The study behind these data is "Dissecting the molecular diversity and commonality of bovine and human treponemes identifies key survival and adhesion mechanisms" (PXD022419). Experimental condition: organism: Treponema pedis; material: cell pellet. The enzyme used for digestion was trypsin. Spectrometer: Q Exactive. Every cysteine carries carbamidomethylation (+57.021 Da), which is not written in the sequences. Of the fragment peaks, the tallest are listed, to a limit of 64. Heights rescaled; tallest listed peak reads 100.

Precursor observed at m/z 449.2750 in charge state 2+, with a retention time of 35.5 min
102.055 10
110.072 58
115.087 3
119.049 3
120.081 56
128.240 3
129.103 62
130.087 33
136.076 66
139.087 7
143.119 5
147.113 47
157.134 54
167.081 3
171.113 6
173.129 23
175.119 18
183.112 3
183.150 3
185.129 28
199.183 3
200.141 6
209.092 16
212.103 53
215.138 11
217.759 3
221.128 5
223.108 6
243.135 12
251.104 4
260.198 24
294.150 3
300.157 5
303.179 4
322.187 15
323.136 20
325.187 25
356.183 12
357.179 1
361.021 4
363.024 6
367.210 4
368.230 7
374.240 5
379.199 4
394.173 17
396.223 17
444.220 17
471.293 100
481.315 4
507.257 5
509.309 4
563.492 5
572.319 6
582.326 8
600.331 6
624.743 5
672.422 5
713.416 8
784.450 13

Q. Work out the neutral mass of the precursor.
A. 896.535 Da. Working: subtract the proton mass 1.00728 from the m/z, then multiply by 2.

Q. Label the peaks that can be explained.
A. y1 at 147.113, y2 at 260.198, y3 at 374.240, y4 at 471.293, y5 at 600.331, y6 at 713.416, y7 at 784.450, b2 at 185.129, y1-H2O at 129.103, y1-NH3 at 130.087, y5-H2O at 582.326, a2 at 157.134, internal PNI at 325.187, imm(E) at 102.055

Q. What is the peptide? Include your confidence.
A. LALEPNIK (confidence 0.99)

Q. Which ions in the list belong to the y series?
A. y1, y2, y3, y4, y5, y6 and y7.